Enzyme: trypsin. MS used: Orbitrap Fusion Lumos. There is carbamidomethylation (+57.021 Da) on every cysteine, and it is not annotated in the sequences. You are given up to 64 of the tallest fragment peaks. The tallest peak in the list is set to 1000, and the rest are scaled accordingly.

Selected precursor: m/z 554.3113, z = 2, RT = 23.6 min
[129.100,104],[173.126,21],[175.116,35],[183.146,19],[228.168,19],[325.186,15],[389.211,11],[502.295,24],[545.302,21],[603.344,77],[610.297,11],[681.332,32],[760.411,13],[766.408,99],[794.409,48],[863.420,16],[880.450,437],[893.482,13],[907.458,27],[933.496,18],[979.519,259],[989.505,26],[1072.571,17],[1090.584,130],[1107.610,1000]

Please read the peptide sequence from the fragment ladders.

The precursor's neutral mass is 1106.608 Da, given m/z 554.3113 and charge 2+.

The y series goes from the C-terminus, and its starting value is water plus a proton (19.018):
y1 175.116: +156.098 = R
y3 389.211: +214.095 = a gap (could be D + V, in either order)
y4 502.295: +113.084 = L/I
y5 603.344: +101.049 = T
y6 766.408: +163.064 = Y
y7 880.450: +114.042 = N
y8 979.519: +99.069 = V
Taking the last y ion from MH+ leaves 128.10 = K

b fragments, read from the N-terminus, starting with one proton (1.007):
b2 228.168: +227.161 = a gap (could be K + V, in either order)
b? 933.496: +705.328 = a gap, left open
The whole peptide (MH+ - H2O) lies 156.11 above the last b ion, matching R

These singly charged ions give only part of the sequence: KVNYTL{214.095}R. L stands for leucine or isoleucine, which have the same mass.

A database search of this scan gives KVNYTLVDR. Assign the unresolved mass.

214.095 = VD (calculated 214.095)
Total: 1106.608 Da calculated, 1106.608 Da from the precursor.

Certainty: 0.99
Fragment matches: 175.116 [y1], 228.168 [b2], 325.186 [b3-NH3], 389.211 [y3], 502.295 [y4], 545.302 [parent-H2O++], 603.344 [y5], 766.408 [y6], 863.420 [y7-NH3], 880.450 [y7], 933.496 [b8], 979.519 [y8], 1107.610 [parent]